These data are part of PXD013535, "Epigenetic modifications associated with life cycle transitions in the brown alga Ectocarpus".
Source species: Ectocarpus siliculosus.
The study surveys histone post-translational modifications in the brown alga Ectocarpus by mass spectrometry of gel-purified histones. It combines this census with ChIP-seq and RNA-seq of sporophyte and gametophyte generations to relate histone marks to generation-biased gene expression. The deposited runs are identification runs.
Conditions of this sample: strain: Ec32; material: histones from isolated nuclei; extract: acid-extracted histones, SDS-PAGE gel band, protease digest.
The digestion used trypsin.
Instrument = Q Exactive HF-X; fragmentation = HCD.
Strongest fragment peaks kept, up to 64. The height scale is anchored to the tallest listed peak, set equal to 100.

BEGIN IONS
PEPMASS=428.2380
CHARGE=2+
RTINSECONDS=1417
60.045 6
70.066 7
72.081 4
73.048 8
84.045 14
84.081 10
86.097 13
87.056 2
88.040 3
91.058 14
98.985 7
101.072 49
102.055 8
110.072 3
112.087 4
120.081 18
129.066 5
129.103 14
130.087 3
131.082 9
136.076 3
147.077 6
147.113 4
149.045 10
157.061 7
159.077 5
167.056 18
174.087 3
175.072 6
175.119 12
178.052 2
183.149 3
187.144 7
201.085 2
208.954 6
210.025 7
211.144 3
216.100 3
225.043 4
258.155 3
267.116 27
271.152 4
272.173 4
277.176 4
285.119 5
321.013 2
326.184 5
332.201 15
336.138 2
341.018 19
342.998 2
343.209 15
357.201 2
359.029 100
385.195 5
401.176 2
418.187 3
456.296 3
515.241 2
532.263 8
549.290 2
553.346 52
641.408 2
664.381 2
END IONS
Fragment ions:
175.119  y1 +R
343.209  y3 +PA
456.296  y4 +L
553.346  y5 +P
277.176  y5++
175.072  b2 +SS
326.184  y3-NH3
664.381  y6-NH3
157.061  b2-H2O
285.119  b3-H2O
60.045  a1
147.077  a2
70.066  imm P
84.045  imm Q-NH3
86.097  imm L/I
101.072  imm Q
112.087  imm R-NH3
Match: SSQPLPAR (confidence 0.99)
Calculated mass: 854.4610 Da | Backbone bonds with an ion: 5 of 7 | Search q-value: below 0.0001 | Protein match: RRM domain-containing protein (Uncharacterized, D7FN41) | Residues: 242-249 | Precursor neutral mass: 854.461 Da | Residues the ladder does not order: P6-A7